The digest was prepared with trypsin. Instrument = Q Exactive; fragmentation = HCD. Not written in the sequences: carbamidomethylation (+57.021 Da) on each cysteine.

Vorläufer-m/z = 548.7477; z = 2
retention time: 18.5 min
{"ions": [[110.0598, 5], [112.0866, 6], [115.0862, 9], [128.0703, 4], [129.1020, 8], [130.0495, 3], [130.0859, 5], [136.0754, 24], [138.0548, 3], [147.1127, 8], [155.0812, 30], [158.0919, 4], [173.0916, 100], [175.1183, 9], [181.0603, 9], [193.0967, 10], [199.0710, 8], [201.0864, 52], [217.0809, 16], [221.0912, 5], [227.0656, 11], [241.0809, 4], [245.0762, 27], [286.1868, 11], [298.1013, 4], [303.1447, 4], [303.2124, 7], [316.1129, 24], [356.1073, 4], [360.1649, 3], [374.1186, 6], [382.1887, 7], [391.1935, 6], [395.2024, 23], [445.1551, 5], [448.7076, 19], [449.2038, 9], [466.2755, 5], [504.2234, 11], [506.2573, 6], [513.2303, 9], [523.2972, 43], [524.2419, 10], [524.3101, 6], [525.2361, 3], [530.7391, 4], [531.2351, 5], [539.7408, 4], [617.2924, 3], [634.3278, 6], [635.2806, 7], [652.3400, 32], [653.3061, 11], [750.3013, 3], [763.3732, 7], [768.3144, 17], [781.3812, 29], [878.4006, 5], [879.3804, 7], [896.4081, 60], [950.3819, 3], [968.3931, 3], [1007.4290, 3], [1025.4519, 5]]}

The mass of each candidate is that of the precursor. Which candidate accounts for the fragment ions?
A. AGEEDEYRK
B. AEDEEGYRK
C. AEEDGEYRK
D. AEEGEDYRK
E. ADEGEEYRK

AEDEEGYRK, option B. The b and y ion matches total 6 for A, 15 for B, 11 for C, 9 for D and 9 for E.

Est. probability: 99%
Marked peaks: 112.09 -> immonium R-NH3; 129.10 -> y1-H2O; 130.09 -> y1-NH3; 136.08 -> immonium Y; 147.11 -> y1; 173.09 -> a2; 193.10 -> internal-GY-CO; 201.09 -> b2; 217.08 -> internal-ED-CO; 221.09 -> internal-GY; 227.07 -> internal-ED-H2O; 245.08 -> internal-ED; 286.19 -> y2-NH3; 298.10 -> b3-H2O; 303.21 -> y2; 316.11 -> b3; 356.11 -> internal-EDE-H2O; 374.12 -> internal-EDE; 382.19 -> y6-H2O++; 391.19 -> y6++; 445.16 -> b4; 448.71 -> y7++; 466.28 -> y3; 504.22 -> y8-H2O++; 513.23 -> y8++; 523.30 -> y4; 539.74 -> prec-H2O++; 634.33 -> y5-H2O; 652.34 -> y5; 763.37 -> y6-H2O; 781.38 -> y6; 878.40 -> y7-H2O; 879.38 -> y7-NH3; 896.41 -> y7; 950.38 -> b8; 1025.45 -> y8